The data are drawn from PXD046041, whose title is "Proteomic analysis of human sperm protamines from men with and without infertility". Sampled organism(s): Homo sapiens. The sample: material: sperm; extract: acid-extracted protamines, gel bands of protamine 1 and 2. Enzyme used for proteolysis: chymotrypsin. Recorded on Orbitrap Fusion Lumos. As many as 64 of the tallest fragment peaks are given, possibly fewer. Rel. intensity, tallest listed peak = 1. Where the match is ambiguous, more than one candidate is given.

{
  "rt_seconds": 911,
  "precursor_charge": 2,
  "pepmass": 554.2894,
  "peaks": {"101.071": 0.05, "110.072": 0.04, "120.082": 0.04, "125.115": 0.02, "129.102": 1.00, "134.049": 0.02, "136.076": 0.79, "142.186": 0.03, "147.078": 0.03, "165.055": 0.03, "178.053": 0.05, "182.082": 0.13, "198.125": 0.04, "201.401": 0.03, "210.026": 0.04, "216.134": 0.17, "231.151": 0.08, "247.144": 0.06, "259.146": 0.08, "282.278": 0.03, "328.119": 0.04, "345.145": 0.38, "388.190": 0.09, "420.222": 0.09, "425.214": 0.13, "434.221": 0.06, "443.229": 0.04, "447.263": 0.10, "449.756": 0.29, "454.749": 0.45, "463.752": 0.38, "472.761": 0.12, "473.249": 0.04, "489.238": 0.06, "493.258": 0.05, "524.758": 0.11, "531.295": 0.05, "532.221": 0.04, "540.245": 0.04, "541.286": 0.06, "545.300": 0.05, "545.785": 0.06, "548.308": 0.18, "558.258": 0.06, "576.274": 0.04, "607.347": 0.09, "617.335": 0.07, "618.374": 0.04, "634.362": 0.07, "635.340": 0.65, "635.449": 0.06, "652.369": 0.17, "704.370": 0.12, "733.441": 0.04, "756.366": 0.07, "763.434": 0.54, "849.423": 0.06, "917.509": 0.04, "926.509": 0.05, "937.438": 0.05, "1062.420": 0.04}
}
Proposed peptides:
  K[Trimethyl]FETSKYY, weak, 40%
Measured neutral mass: 1106.564 Da
Assignments:
182.08 → y(1)
345.15 → y(2)
473.25 → y(3)
937.44 → y(7)
447.26 → b(3)
548.31 → b(4)
635.34 → b(5)
763.43 → b(6)
926.51 → b(7)
463.75 → b(7)++
617.34 → b(5)-H2O
454.75 → b(7)-H2O++
607.35 → a(5)
545.79 → p-NH3++
198.13 → internal SK-H2O
216.13 → internal SK
120.08 → immonium F
136.08 → immonium Y